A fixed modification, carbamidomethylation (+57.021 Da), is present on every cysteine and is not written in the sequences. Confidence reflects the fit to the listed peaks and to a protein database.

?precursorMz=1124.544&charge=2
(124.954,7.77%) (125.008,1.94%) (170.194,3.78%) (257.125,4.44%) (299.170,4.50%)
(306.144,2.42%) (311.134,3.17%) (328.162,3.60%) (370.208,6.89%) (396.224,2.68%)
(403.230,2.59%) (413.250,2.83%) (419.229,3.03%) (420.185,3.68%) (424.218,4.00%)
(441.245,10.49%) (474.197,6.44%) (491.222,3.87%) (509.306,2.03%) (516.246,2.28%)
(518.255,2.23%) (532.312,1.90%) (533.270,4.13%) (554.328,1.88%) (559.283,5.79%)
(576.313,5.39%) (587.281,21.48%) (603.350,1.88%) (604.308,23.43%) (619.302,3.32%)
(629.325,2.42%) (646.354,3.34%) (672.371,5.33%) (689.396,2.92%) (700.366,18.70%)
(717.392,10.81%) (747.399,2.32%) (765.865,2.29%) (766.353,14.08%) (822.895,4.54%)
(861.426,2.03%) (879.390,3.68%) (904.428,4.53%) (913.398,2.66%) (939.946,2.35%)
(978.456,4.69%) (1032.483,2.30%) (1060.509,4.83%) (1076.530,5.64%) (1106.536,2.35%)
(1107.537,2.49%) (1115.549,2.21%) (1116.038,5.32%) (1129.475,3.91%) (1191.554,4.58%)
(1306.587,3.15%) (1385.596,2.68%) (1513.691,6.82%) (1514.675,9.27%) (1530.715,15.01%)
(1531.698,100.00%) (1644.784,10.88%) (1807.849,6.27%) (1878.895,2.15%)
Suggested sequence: LANAAYIPQN(deam)DNTNKTDQQK
Probability correct: 0.98
Monoisotopic mass: 2247.0768 Da
Intensity explained: 76%
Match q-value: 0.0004
Neutral mass: 2247.073 Da
Order not shown by the fragments: L1-A2, P8-Q9, N12-N14, Q18-K20
Peak labels:
(124.954,7.77%)[none] (125.008,1.94%)[none] (170.194,3.78%)[none] (257.125,4.44%)[int. QQ] (299.170,4.50%)[b3]
(306.144,2.42%)[int. AAY] (311.134,3.17%)[none] (328.162,3.60%)[int. ANAA] (370.208,6.89%)[b4] (396.224,2.68%)[none]
(403.230,2.59%)[y3] (413.250,2.83%)[a5] (419.229,3.03%)[int. AAYI] (420.185,3.68%)[int. NAAY] (424.218,4.00%)[b5-17]
(441.245,10.49%)[b5] (474.197,6.44%)[none] (491.222,3.87%)[none] (509.306,2.03%)[none] (516.246,2.28%)[none]
(518.255,2.23%)[y4] (532.312,1.90%)[none] (533.270,4.13%)[none] (554.328,1.88%)[none] (559.283,5.79%)[none]
(576.313,5.39%)[a6] (587.281,21.48%)[b6-17] (603.350,1.88%)[none] (604.308,23.43%)[b6] (619.302,3.32%)[y5]
(629.325,2.42%)[none] (646.354,3.34%)[none] (672.371,5.33%)[none] (689.396,2.92%)[a7] (700.366,18.70%)[b7-17]
(717.392,10.81%)[b7] (747.399,2.32%)[y6] (765.865,2.29%)[none] (766.353,14.08%)[y13^2] (822.895,4.54%)[y14^2]
(861.426,2.03%)[none] (879.390,3.68%)[none] (904.428,4.53%)[y15^2] (913.398,2.66%)[none] (939.946,2.35%)[y16^2]
(978.456,4.69%)[b18-18^2] (1032.483,2.30%)[y18^2] (1060.509,4.83%)[none] (1076.530,5.64%)[y9] (1106.536,2.35%)[none]
(1107.537,2.49%)[none] (1115.549,2.21%)[parent-18^2] (1116.038,5.32%)[parent-17^2] (1129.475,3.91%)[none] (1191.554,4.58%)[y10]
(1306.587,3.15%)[y11] (1385.596,2.68%)[none] (1513.691,6.82%)[y13-18] (1514.675,9.27%)[y13-17] (1530.715,15.01%)[none]
(1531.698,100.00%)[y13] (1644.784,10.88%)[y14] (1807.849,6.27%)[y15] (1878.895,2.15%)[y16]

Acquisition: The study asks how gut Bacteroides and Parabacteroides hosts adapt to persistent phage infection (crAss-like and other phages), allowing phage and host to coexist. Four phage-host pairs were serially co-cultured with phage, or without phage as controls, for 5 days in FAB medium, with 4 biological replicates each. Cell pellets and culture supernatants were collected at mid-log phase on day 5 for proteomics. Enzyme used for proteolysis: trypsin. These are HCD spectra acquired on Orbitrap Exploris 480.